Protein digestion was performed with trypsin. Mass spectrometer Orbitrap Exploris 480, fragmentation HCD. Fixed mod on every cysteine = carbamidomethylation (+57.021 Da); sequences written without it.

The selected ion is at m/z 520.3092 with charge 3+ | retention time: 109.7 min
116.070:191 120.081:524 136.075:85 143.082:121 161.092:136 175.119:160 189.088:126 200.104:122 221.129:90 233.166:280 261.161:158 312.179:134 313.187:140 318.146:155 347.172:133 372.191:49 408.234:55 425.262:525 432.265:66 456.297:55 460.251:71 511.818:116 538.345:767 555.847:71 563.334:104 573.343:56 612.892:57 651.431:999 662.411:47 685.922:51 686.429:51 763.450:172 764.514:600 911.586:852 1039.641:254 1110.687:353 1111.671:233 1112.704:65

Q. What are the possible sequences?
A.
- STFLAQFLLILHR (secure)

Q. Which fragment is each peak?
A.
175.12	y1
312.18	y2
425.26	y3
538.35	y4
651.43	y5
764.51	y6
911.59	y7
456.30	y7²⁺
1039.64	y8
1110.69	y9
555.85	y9²⁺
685.92	y11²⁺
189.09	b2
408.23	y3-NH3
261.16	y4-NH3²⁺
511.82	y8-NH3²⁺
318.15	b3-H2O
161.09	a2
200.10	int AQ
313.19	int LAQ
347.17	int AQF
120.08	imm. F
686.43	y11²⁺+i

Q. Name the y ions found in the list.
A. y1, y2, y3, y4, y5, y6, y7, y8, y9 and y11.

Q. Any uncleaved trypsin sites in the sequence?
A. None were missed.